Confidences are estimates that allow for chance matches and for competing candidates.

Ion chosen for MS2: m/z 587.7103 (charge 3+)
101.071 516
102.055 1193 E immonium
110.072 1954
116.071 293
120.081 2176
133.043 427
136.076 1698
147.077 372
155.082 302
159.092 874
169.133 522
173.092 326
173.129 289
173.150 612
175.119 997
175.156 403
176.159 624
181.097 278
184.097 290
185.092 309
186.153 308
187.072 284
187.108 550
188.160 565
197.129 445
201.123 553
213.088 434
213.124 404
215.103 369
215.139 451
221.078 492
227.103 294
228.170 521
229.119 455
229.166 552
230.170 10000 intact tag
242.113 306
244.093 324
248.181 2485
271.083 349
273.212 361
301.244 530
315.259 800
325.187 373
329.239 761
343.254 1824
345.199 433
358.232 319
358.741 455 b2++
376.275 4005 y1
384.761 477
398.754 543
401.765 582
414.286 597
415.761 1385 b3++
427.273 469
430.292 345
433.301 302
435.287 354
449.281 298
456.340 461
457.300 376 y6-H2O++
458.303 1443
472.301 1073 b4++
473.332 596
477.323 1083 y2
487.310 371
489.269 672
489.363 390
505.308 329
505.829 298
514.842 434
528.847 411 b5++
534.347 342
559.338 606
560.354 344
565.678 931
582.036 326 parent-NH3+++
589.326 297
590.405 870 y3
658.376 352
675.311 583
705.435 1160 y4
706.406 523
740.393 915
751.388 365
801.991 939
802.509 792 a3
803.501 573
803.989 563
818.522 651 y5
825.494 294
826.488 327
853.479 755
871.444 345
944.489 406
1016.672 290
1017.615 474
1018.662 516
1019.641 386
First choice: (+229.16)-K(+229.16)ENIIDLTK(+229.16) (99%)
Formula: C71[13C]12H144N15[15N]3O22 | Theoretical neutral mass: 1760.1016 Da | Precursor error: +4.2 ppm | Bond coverage: 7 of 8 | Precursor neutral mass: 1760.109 Da | Cleavage: one end was not made by the enzyme

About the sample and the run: The material is from Equus caballus. Sample conditions: material: saliva; mixed conditions: acute abdominal disease and healthy horses with pooled internal standard. Proteins were cut into peptides with trypsin. Note that the instrument was Q Exactive Plus.